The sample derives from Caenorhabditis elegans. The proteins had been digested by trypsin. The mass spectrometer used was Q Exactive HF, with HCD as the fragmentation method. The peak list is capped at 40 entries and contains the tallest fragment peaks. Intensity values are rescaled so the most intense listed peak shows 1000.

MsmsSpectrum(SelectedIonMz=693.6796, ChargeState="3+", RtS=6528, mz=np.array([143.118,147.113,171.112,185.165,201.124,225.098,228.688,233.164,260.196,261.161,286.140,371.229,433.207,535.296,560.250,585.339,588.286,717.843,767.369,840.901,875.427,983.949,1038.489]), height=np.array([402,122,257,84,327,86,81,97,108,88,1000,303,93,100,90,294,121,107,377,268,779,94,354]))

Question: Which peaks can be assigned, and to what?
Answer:
* 143.118 = a2
* 147.113 = y1
* 171.112 = b2
* 225.098 = int(SH)
* 233.164 = int(IF-CO)
* 260.196 = y2
* 261.161 = int(IF)
* 286.140 = b3
* 433.207 = int(GDIF)
* 717.843 = y13++
* 767.369 = y14++
* 840.901 = y15++
* 875.427 = y8
* 1038.489 = y9

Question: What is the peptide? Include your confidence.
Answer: {"LGDIFVATSHYPQDSGMLK": "confident, 99%"}

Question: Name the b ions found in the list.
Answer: b2 and b3.

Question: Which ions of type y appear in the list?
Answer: y1, y2, y8, y9, y13, y14 and y15.

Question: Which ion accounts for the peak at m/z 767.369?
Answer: The peak at m/z 767.369 is the ion y14++, which here means the last 14 residues (VATSHYPQDSGMLK), charge 2+.